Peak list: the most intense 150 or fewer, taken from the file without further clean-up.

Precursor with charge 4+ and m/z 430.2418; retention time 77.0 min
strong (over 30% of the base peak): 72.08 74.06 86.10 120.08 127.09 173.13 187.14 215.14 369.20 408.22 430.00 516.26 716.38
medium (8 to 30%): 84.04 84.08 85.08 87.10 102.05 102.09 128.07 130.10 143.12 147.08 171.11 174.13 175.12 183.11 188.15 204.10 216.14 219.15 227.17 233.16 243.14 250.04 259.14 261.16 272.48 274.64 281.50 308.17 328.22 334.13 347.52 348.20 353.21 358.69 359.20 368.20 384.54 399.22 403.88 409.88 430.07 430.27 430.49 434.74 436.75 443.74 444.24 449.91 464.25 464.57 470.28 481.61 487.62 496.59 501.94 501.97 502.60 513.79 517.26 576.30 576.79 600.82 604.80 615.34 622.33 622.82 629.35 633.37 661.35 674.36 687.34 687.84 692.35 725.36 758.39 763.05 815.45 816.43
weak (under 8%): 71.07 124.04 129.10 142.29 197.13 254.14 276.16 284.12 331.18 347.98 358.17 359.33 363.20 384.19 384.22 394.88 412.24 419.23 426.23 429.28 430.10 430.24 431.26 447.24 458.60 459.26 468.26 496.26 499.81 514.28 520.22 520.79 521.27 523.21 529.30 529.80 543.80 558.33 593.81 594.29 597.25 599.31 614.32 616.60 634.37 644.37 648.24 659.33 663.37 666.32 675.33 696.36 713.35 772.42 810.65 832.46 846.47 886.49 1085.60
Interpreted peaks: {"187.14": "a2", "72.08": "immonium V", "215.14": "b2", "408.22": "y7(2+)", "120.08": "immonium F", "516.26": "y4", "74.06": "a1", "86.10": "immonium L/I", "369.20": "y3", "716.38": "y6", "328.22": "b3", "102.05": "immonium E", "233.16": "int LF-CO", "358.69": "y6(2+)", "464.25": "y12(3+)", "443.74": "y8(2+)", "171.11": "int AV", "501.94": "y13(3+)", "308.17": "y5(2+)", "261.16": "int LF", "227.17": "int LL", "661.35": "b6", "143.12": "int AV-CO", "272.48": "y7(3+)", "188.15": "a2 isotope", "434.74": "y8-H2O(2+)", "622.33": "y11(2+)", "687.84": "y12-NH3(2+) isotope", "815.45": "y7", "430.49": "p(4+) isotope", "84.04": "immonium E-H2O", "399.22": "y7-H2O(2+)", "175.12": "y1", "615.34": "y5", "687.34": "y12-NH3(2+)", "1085.60": "b10-H2O", "520.79": "y9-NH3(2+)", "358.17": "int GEK[Carbamyl]", "529.30": "y9(2+)", "886.49": "y8", "430.24": "p(4+)", "529.80": "y9(2+) isotope", "772.42": "b14(2+)", "593.81": "y10(2+)", "543.80": "b10-NH3(2+)", "197.13": "b2-H2O", "832.46": "b7"}
Candidate peptides:
* TLLFGEK[Carbamyl]AVTVFGHR (prob. 90%)
Calculated monoisotopic mass: 1716.9311 Da; Backbone bonds with an ion: 12 of 14; Protein match: Glyceraldehyde-3-phosphate dehydrogenase (L484_006727, W9RTC6); Precursor neutral mass: 1716.938 Da; Residues the ladder does not order: T1-L2, G13-H14

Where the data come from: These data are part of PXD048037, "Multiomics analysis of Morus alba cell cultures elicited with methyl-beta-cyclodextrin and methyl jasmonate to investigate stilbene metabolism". The sample material stems from Morus alba. The peptides result from digestion with trypsin. These are CID spectra acquired on 6550 iFunnel Q-TOF LC/MS.